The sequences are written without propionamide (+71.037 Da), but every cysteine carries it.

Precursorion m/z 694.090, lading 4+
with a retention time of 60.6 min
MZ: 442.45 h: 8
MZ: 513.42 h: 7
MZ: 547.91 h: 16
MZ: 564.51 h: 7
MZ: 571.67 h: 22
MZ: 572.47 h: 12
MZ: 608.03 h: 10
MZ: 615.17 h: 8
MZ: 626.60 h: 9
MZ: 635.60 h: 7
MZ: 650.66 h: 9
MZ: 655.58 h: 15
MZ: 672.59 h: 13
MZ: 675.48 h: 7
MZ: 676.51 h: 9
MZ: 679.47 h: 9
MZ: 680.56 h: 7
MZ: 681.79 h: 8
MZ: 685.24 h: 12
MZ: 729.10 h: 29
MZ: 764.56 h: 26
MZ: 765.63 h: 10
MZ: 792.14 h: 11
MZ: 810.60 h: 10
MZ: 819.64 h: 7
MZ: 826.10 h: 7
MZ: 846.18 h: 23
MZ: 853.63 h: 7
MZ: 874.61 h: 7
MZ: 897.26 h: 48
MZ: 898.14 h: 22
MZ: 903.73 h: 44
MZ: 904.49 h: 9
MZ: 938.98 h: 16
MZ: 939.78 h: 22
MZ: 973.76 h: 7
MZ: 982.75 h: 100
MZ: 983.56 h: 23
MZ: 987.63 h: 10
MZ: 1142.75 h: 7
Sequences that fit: {"GKLPAETISADYALEYGTDSLYMHK": 0.90}
Mods: none
Chemical formula: C124H189N29O41S
Cleavages seen: 9 of 24
Measured neutral mass: 2772.331 Da
Residues the ladder does not order: G1-L3, P4-I8, Y16-K25
Fragment ions: 982.75 y17++, 897.26 b9, 903.73 y15++, 729.10 y12++, 764.56 y13++, 846.18 y14++, 898.14 b9 isotope, 938.98 y16++, 655.58 y17+++, 672.59 y11++, 608.03 y10++, 810.60 b8, 679.47 b7-H2O, 626.60 y16+++, 564.51 y14+++, 826.10 y22+++

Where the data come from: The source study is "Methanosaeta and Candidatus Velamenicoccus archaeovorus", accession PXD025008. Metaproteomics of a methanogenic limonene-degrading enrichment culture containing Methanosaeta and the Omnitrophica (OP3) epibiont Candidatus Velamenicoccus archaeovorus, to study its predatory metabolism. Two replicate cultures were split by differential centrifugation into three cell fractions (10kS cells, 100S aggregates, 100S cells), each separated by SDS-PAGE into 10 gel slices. Sample conditions: run type: fraction series; organism: Methanosaeta and Candidatus Velamenicoccus archaeovorus (enrichment culture); material: cells; medium: methanogenic medium with limonene as carbon source; fraction: gel slice 10. The digesting enzyme was trypsin. Acquisition details: instrument LTQ Orbitrap Velos, fragmentation CID. The fragment scans are low resolution (about ±0.5 m/z).